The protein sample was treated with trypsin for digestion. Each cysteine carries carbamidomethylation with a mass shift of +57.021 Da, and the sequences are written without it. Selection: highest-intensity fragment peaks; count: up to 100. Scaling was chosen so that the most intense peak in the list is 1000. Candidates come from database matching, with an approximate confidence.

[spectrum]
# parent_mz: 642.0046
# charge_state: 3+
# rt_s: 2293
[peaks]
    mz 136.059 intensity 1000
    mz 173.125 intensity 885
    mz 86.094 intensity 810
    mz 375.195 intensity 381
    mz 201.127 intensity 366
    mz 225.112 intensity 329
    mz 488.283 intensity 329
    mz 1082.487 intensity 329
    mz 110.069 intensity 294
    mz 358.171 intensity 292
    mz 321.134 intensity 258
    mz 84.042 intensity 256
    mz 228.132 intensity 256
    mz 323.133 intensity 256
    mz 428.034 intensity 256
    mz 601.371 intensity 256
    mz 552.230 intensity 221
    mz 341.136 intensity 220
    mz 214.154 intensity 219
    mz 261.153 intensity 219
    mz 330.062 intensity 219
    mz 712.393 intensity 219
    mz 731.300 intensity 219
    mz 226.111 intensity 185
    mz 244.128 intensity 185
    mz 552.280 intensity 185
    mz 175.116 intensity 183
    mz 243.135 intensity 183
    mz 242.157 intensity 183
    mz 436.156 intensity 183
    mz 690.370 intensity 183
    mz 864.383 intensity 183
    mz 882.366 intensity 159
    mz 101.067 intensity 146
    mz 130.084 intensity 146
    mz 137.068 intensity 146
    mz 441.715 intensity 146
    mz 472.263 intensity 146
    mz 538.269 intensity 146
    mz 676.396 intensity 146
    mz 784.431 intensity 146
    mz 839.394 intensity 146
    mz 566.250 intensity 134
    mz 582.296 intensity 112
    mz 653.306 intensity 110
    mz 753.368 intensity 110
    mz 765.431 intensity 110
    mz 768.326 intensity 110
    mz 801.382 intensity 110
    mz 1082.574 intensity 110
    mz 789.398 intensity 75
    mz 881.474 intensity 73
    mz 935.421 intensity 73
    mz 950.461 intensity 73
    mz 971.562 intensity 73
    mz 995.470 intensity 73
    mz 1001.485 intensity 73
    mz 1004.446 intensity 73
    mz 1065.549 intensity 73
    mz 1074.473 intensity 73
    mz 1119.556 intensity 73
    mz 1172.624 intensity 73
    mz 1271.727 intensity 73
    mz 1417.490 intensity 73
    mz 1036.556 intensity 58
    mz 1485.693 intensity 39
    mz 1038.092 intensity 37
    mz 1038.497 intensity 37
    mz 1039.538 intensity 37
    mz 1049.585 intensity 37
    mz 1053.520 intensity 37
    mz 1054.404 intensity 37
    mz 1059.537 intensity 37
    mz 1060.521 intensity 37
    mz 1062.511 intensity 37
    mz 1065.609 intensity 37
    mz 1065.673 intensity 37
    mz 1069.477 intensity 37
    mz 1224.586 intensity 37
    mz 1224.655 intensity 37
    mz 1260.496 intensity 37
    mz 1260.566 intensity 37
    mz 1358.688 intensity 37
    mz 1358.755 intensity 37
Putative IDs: {"SINGGHSVSNELQLLNNK": 0.99}
Monoisotopic mass: 1922.9810 Da
Precursor mass error: +5.7 ppm
Matched intensity: 42%
Bond coverage: 11 of 17
Precursor neutral mass: 1922.992 Da
Stretches of unproven order: S1-I2, N3-H6, L12-Q13, N17-K18
Marked peaks: 173.13 [a2], 86.09 [immonium L/I], 375.20 [y3], 201.13 [b2], 488.28 [y4], 1082.49 [b11], 110.07 [immonium H], 358.17 [y3-NH3], 84.04 [immonium E-H2O], 601.37 [y5], 261.15 [y2], 712.39 [y6-NH3], 244.13 [y2-NH3], 130.08 [y1-NH3], 538.27 [a6], 839.39 [b9], 566.25 [b6], 653.31 [b7], 935.42 [b10-H2O], 971.56 [y8], 1172.62 [y10], 1271.73 [y11], 1358.76 [y12]